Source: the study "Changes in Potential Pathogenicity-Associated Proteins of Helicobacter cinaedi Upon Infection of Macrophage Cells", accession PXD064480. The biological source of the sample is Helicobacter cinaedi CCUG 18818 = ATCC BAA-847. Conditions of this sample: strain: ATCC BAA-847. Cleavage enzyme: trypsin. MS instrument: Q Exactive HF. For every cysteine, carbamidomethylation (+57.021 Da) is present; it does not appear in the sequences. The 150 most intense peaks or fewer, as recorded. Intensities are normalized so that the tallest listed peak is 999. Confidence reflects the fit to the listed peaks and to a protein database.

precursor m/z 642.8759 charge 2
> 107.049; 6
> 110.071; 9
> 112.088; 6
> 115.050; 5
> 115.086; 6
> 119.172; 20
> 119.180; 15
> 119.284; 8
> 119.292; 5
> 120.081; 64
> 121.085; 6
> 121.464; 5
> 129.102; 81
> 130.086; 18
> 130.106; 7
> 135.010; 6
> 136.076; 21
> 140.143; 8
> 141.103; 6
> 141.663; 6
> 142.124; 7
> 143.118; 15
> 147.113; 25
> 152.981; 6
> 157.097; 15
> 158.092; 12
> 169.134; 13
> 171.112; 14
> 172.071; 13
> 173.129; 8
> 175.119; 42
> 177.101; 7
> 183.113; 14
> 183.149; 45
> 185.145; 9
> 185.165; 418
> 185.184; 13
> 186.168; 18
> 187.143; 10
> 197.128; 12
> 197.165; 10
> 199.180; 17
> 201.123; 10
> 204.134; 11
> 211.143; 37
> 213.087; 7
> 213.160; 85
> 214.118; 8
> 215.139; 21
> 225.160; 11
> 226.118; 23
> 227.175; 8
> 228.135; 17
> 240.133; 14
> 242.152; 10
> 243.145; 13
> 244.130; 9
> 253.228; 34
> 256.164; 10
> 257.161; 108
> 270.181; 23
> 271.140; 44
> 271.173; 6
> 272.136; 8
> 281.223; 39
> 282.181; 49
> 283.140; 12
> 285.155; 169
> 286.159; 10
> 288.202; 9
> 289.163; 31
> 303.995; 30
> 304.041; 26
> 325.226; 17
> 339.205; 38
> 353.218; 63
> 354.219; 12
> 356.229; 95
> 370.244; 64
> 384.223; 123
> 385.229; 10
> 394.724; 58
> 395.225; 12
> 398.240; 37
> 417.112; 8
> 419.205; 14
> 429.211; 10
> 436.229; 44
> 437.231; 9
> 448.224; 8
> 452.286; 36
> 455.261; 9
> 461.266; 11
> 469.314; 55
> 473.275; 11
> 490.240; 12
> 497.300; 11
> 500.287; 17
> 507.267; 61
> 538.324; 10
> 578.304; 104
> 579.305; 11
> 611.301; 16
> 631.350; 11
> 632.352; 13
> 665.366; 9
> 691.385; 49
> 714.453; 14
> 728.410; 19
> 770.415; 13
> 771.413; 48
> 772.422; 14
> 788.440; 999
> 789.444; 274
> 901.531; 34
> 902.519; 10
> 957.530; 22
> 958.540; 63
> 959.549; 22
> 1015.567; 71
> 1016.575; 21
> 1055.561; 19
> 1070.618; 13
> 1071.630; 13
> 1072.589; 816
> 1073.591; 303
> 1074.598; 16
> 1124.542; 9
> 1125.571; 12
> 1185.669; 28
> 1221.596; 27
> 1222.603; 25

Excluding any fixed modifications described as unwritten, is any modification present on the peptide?
No, none to report.

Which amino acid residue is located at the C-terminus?
Arginine, R.

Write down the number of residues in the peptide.
It contains 14 residues.

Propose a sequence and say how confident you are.
VIGGGLPLAAFGGR - 99%

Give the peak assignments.
  112.09 imm R-NH3
  115.05 int GG
  120.08 imm F
  121.09 imm F 13C
  143.12 int IG-CO
  158.09 y1-NH3
  171.11 int IG
  172.07 int GGG
  175.12 y1
  183.15 int LP-CO
  185.17 a2
  186.17 a2 13C
  211.14 int LP
  213.16 b2
  228.14 int IGG
  256.16 int LAA
  270.18 b3
  272.14 y3-NH3
  282.18 int PLA
  285.16 int IGGG
  286.16 int IGGG 13C
  289.16 y3
  353.22 int PLAA
  354.22 int PLAA 13C
  356.23 a5
  384.22 b5
  385.23 b5 13C
  394.72 y8++
  395.23 y8++ 13C
  419.21 y4-NH3
  436.23 y4
  437.23 y4 13C
  490.24 y5-NH3
  500.29 int PLAAF
  507.27 y5
  578.30 y6
  579.31 y6 13C
  691.39 y7
  771.41 y8-NH3
  772.42 y8-NH3 13C
  788.44 y8
  789.44 y8 13C
  901.53 y9
  958.54 y10
  959.55 y10 13C
  1015.57 y11
  1016.58 y11 13C
  1055.56 y12-NH3
  1072.59 y12
  1073.59 y12 13C
  1074.60 y12 13C2
  1185.67 y13